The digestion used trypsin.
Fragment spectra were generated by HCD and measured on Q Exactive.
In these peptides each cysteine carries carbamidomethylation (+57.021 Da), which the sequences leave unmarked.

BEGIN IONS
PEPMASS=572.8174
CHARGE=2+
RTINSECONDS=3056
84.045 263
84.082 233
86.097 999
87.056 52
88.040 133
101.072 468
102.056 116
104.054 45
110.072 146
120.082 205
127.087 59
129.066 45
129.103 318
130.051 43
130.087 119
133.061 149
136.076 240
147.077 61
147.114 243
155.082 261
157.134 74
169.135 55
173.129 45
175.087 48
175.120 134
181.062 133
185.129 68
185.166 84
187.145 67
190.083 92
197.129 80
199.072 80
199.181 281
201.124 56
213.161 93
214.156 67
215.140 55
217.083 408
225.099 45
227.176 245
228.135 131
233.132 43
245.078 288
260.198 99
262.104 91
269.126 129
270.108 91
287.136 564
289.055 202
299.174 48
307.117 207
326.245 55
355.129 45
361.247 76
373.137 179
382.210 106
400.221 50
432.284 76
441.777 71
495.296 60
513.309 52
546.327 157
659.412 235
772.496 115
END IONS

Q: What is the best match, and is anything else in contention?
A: DEQILNATIK - 99%

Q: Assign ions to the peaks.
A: [(147.114, "y1"), (260.198, "y2"), (361.247, "y3"), (432.284, "y4"), (546.327, "y5"), (659.412, "y6"), (772.496, "y7"), (245.078, "b2"), (373.137, "b3"), (129.103, "y1-H2O"), (130.087, "y1-NH3"), (441.777, "y8-H2O(2+)"), (355.129, "b3-H2O"), (88.040, "a1"), (217.083, "a2"), (269.126, "internal NAT-H2O"), (287.136, "internal NAT"), (299.174, "internal LNA"), (400.221, "internal LNAT"), (84.045, "imm. E-H2O"), (84.082, "imm. K-NH3"), (86.097, "imm. L/I"), (87.056, "imm. N"), (101.072, "imm. Q"), (102.056, "imm. E")]

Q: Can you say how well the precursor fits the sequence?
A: Calculated m/z 572.8141 implies an error of +5.8 ppm.

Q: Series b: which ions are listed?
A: b2 and b3.

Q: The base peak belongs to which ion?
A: m/z 86.097 is assigned as imm. L/I, that is, the immonium ion of leucine or isoleucine.